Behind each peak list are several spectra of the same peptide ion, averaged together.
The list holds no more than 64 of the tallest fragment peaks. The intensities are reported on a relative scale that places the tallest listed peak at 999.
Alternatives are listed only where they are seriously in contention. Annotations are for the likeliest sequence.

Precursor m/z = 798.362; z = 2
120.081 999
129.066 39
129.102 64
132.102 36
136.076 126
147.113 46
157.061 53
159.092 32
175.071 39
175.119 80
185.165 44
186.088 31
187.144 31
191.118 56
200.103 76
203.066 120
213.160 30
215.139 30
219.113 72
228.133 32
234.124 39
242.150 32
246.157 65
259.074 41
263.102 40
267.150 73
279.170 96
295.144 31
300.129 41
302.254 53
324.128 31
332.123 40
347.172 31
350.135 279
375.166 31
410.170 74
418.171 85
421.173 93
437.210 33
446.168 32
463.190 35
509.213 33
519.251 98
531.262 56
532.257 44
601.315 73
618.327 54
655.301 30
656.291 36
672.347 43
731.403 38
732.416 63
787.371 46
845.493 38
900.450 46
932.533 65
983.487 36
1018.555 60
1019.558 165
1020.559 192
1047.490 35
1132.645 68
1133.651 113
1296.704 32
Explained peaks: 132.102 [y1 +L]; 279.170 [y2 +F]; 601.315 [y5 +HAN]; 672.347 [y6 +A]; 787.371 [y7 +D]; 900.450 [y8 +L]; 1047.490 [y9 +M(ox)]; 203.066 [b2 +SD]; 350.135 [b3 +F]; 421.173 [b4 +A]; 983.487 [y9-CH4SO]; 332.123 [b3-H2O]; 175.071 [a2]; 186.088 [internal AN]; 191.118 [internal FA-CO]; 200.103 [internal AQ]; 219.113 [internal FA]; 263.102 [internal DF]; 324.128 [internal DAH]; 347.172 [internal FAQ]; 437.210 [internal LDAH]; 120.081 [F immonium]
Sequence: SDFAQM(ox)LDAHANFL
Certainty: 99%
Modified residues: oxidation on M6
Chemical formula: C70H102N18O23S
Monoisotopic mass: 1594.7086 Da

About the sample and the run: Species of origin: Escherichia coli. Fragmentation type: HCD.